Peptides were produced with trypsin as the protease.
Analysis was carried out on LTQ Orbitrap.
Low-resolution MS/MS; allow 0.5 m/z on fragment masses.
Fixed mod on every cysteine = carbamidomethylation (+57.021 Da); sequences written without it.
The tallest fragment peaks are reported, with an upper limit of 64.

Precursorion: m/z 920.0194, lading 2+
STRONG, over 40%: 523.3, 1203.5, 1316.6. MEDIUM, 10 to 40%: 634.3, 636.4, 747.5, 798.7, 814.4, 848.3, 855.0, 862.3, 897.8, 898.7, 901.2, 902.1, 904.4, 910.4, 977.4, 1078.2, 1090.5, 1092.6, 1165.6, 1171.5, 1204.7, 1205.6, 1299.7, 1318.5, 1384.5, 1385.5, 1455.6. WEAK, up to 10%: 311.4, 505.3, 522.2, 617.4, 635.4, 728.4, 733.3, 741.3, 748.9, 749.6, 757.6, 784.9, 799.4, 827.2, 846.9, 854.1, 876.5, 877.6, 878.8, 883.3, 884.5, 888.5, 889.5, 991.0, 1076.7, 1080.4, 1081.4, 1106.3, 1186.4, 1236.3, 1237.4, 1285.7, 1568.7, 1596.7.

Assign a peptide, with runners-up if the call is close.
NGVIHLIDEVLIPDSAK[+6.0201]
Est. probability: 0.99

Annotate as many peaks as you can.
m/z 523.3: y5
m/z 636.4: y6
m/z 749.6: y7
m/z 848.3: y8
m/z 977.4: y9
m/z 1092.6: y10
m/z 1205.6: y11
m/z 1318.5: y12
m/z 1455.6: y13
m/z 728.4: y13++
m/z 1568.7: y14
m/z 784.9: y14++
m/z 634.3: b6
m/z 747.5: b7
m/z 862.3: b8
m/z 1090.5: b10
m/z 1203.5: b11
m/z 1316.6: b12
m/z 505.3: y5-H2O
m/z 854.1: y16-H2O++
m/z 617.4: b6-NH3
m/z 1186.4: b11-NH3
m/z 1299.7: b12-NH3
m/z 635.4: b6 iso1
m/z 1204.7: b11 iso1

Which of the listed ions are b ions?
b6, b7, b8, b10, b11 and b12.

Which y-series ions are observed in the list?
y5, y6, y7, y8, y9, y10, y11, y12, y13 and y14.

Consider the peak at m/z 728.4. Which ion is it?
m/z 728.4 is identified as y13++, representing the last 13 residues (HLIDEVLIPDSAK), charge 2+.

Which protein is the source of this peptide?
Periostin (Postn, Q62009), residues 357 to 373.